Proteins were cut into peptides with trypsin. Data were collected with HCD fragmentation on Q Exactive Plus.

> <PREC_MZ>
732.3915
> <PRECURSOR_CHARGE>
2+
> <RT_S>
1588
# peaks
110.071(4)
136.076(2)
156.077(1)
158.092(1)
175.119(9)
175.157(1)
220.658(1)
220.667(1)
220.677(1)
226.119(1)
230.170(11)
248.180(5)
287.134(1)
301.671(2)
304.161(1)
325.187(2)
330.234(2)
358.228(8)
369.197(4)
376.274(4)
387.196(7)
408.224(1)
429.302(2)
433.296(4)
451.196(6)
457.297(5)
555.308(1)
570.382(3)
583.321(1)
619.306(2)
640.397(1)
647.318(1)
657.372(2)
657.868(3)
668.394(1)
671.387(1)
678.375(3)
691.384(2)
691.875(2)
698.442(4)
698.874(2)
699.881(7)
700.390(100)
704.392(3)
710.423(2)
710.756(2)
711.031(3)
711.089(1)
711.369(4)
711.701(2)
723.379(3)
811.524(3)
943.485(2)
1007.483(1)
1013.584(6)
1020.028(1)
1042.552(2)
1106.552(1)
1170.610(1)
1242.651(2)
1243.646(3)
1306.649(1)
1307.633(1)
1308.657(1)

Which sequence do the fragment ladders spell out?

The 2+ precursor at m/z 732.3915 corresponds to a neutral mass of 1462.768 Da.

y series (read from the C-terminus; start 19.018, water plus a proton):
y1 175.119: +156.101 = R
y2 304.161: +129.042 = E
y3 451.196: +147.035 = M(+15.99)
y 1007.483: +556.287 = a gap, not read here
y 1106.552: +99.069 = V
Spacing between the final y ion and MH+: 357.22 = Q with the terminal +229.16

b series, N-terminal residue first, counted from a proton (1.007):
b1 358.228: +357.221 = Q with the terminal +229.16
b2 457.297: +99.069 = V
b3 570.382: +113.085 = L/I
b4 698.442: +128.060 = Q
b5 811.524: +113.082 = L/I
b7 1013.584: +202.060 = tentatively A + M, or D + S, order unknown
MH+ minus water minus the last b ion: 432.18 = a gap, not read here

The steps fix [TMT6plex]-QVLQL<gap 202.060>M[Oxidation]ER, where a mass stands for residues that they leave open. Leu and Ile weigh the same, so both are written L.

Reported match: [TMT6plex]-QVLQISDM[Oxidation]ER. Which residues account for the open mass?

The gap of 202.060 is SD, calculated 202.059.
Its calculated mass is 1462.765 Da, and the precursor gives 1462.768.

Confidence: very strong
Peaks accounted for:
- 158.09: y1-NH3
- 175.12: y1
- 230.17: whole tag
- 287.13: y2-NH3
- 304.16: y2
- 330.23: a1
- 358.23: b1
- 387.20: y3-CH4SO
- 429.30: a2
- 451.20: y3
- 457.30: b2
- 570.38: b3
- 698.44: b4
- 700.39: precursor-CH4SO²⁺
- 723.38: precursor-H2O²⁺
- 811.52: b5
- 943.49: y8-CH4SO
- 1007.48: y8
- 1013.58: b7
- 1042.55: y9-CH4SO
- 1106.55: y9